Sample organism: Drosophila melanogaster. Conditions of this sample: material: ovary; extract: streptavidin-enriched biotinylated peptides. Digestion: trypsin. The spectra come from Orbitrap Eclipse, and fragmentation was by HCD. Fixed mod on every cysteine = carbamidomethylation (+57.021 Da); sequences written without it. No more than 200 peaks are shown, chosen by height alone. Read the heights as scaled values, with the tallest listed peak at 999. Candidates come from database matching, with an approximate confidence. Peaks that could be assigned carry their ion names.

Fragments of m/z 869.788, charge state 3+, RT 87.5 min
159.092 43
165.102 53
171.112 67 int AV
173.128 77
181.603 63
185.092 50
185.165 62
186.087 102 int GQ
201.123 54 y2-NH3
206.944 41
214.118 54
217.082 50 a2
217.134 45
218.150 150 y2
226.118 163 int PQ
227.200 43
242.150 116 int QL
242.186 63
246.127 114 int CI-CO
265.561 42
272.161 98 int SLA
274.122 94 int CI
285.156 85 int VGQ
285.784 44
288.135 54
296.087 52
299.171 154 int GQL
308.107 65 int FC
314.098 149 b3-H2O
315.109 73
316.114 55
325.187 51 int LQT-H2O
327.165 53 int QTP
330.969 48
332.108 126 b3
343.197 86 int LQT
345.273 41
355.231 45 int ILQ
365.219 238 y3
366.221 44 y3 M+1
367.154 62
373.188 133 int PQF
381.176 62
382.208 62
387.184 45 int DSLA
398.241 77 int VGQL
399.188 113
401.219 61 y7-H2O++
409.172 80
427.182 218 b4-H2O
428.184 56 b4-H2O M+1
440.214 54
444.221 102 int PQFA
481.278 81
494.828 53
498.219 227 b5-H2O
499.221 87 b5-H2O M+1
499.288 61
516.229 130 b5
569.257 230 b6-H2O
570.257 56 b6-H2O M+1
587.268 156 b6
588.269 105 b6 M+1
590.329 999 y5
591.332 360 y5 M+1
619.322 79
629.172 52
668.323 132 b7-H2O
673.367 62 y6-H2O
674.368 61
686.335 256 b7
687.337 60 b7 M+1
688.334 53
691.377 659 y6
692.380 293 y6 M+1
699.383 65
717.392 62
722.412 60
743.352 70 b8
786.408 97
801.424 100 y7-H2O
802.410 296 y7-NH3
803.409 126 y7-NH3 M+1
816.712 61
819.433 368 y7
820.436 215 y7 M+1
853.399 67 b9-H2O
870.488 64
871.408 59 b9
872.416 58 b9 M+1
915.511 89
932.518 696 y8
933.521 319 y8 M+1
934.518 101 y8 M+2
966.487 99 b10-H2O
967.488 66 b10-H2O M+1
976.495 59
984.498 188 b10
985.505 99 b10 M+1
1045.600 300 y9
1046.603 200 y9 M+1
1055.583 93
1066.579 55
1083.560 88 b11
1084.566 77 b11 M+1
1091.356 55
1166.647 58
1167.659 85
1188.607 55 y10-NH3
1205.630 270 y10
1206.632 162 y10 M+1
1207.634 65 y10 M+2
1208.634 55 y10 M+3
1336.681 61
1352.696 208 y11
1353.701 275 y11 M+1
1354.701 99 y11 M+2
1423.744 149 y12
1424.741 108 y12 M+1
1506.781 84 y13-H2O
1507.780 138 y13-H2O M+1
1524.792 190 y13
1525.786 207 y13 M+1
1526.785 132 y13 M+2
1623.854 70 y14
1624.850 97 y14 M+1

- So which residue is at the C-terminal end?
  K, lysine.

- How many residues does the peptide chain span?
  24 residues long.

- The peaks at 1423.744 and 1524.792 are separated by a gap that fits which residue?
  The gap amounts to 101.048; the matching residue is threonine (T) at residue mass 101.048.

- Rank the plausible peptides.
  EDSLAAVGQLVTAFCILQTPQFAK
Reliability: near certain
Lower-ranked matches: none in contention

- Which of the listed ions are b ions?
  b3, b5, b6, b7, b8, b9, b10 and b11.